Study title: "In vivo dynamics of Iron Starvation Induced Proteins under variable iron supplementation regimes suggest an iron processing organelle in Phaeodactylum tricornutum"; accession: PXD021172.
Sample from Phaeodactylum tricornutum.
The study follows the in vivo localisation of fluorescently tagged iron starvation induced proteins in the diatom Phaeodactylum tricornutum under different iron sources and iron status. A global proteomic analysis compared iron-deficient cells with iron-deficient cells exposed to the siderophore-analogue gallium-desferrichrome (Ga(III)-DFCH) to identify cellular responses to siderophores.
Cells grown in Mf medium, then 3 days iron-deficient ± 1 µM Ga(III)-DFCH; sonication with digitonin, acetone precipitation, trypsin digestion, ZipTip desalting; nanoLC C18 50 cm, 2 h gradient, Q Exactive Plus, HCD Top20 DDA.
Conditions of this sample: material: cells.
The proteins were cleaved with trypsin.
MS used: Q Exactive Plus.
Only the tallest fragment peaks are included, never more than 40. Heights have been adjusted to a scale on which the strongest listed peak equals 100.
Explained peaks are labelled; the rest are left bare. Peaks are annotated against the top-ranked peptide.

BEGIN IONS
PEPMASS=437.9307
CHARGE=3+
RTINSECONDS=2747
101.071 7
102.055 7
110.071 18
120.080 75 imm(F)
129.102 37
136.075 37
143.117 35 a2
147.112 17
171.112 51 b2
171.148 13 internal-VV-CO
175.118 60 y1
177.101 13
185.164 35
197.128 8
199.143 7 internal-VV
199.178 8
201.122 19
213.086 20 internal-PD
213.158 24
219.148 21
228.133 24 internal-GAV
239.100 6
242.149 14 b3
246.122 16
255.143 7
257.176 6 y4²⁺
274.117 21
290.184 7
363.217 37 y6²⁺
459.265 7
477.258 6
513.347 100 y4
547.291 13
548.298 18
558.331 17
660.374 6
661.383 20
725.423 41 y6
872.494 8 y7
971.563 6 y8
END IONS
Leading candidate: LGAVVFPDPIKR, probability 99%
Modified residues: none | Elemental formula: C62H102N16O15 | Precursor error: -0.6 ppm | From protein: Dephospho-CoA kinase (PTTT1_LOCUS12788, A0A8J9X4T9) | Protein positions: 67-78